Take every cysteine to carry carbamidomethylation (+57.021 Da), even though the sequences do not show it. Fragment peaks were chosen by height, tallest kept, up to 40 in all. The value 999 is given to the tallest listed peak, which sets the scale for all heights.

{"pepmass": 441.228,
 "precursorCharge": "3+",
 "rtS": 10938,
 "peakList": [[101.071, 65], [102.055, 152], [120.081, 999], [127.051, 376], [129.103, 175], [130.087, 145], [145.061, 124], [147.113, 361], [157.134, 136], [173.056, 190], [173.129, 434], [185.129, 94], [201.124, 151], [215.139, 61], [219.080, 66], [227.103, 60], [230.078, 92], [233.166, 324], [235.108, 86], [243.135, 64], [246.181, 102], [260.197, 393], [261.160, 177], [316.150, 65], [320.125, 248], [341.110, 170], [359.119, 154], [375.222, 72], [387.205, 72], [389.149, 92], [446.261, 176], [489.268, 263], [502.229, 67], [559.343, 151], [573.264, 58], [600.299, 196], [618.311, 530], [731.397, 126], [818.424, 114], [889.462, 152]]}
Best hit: GDFLASLENDIK
Estimated probability: 99%
Mods: none; Monoisotopic mass: 1320.6561 Da; Matched intensity: 82%; Bond coverage: 10 of 11; Precursor neutral mass: 1320.662 Da
Peak assignments: 120.081 F immonium; 618.311 y(5); 173.129 int. SL-CO; 260.197 y(2); 147.113 y(1); 233.166 int. FL-CO; 489.268 y(4); 320.125 b(3); 600.299 y(5)-H2O; 173.056 b(2); 261.160 int. FL; 129.103 y(1)-H2O; 341.110 int. END-H2O; 359.119 int. END; 889.462 y(8); 102.055 E immonium; 201.124 int. SL; 130.087 y(1)-NH3; 157.134 int. LA-CO; 731.397 y(6); 145.061 a(2); 818.424 y(7); 185.129 int. LA; 230.078 int. ND; 375.222 y(3); 243.135 int. LE; 215.139 int. LE-CO; 573.264 b(6)-H2O

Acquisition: Taxonomy: Homo sapiens. Conditions of this sample: material: colorectal tissue, microdissected cells (FFPE); clinical group: adenoma. The peptides come from proteins digested with trypsin. Peptide fragmentation: HCD.